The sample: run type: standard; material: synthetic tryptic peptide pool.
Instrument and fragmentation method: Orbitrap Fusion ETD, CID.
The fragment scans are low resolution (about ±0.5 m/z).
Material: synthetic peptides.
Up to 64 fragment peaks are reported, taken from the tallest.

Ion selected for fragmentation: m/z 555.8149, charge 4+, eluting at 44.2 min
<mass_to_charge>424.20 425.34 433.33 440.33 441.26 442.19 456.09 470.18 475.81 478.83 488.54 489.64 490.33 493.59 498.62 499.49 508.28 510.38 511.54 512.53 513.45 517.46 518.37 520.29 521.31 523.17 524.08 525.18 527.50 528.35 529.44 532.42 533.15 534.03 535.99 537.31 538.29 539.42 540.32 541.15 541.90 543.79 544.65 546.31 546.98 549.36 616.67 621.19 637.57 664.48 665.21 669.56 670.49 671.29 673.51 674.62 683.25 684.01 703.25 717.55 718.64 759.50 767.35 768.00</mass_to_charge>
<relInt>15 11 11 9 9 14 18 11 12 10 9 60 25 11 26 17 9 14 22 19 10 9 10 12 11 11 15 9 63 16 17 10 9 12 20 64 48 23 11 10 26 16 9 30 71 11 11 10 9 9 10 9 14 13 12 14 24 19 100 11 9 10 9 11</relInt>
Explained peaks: -
Match: no reliable match
Neutral mass: 2219.230 Da